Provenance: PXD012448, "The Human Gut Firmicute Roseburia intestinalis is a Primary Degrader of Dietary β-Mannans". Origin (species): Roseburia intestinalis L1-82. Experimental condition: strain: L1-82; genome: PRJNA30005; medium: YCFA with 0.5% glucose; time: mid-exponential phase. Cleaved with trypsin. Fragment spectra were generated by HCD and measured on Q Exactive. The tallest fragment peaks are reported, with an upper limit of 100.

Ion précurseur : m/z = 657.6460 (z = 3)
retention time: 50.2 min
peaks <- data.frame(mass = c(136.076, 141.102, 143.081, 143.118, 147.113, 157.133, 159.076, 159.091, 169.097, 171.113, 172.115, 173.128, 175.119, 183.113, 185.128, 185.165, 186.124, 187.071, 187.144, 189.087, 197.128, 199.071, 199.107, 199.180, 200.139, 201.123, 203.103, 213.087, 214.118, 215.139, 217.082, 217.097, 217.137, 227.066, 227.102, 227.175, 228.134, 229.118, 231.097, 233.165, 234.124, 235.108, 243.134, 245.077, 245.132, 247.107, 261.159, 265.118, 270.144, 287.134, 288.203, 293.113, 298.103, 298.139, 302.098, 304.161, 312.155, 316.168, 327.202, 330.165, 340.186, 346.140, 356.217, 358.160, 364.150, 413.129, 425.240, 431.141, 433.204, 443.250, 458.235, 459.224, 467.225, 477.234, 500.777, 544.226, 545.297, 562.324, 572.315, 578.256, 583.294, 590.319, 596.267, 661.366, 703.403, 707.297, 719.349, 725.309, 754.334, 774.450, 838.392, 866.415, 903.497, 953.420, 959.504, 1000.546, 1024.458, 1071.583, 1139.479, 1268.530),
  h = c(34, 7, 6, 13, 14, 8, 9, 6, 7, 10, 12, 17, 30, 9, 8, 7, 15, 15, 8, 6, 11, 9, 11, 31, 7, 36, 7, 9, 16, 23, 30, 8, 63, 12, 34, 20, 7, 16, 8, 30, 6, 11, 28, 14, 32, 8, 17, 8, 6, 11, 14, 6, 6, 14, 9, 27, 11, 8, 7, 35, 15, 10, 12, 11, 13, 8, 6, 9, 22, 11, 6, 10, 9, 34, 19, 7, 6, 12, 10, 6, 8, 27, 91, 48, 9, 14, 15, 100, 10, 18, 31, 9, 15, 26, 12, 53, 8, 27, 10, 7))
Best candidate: IFSELIEDADIEYERE
Confidence: 0.99
Modifications: none
Molecular formula: C87H131N19O33
Theoretical neutral mass: 1969.9157 Da
Precursor error: +0.3 ppm
Share of listed intensity explained: 39%
Observed mass: 1969.916 Da
Ion assignments:
  136.076 Y immonium
  233.165 a(2)
  261.159 b(2)
  287.134 y(2)-NH3
  302.098 DAD internal
  304.161 y(2)
  312.155 SEL-H2O internal
  330.165 SEL internal
  346.140 FSE-H2O internal
  356.217 ELI internal
  358.160 IED internal
  364.150 FSE internal
  431.141 EDAD internal
  433.204 y(3)
  443.250 SELI internal
  459.224 b(4)-H2O
  477.234 b(4)
  562.324 a(5)
  578.256 y(4)-H2O
  590.319 b(5)
  596.267 y(4)
  703.403 b(6)
  707.297 y(5)-H2O
  725.309 y(5)
  838.392 y(6)
  953.420 y(7)
  1024.458 y(8)
  1139.479 y(9)
  1268.530 y(10)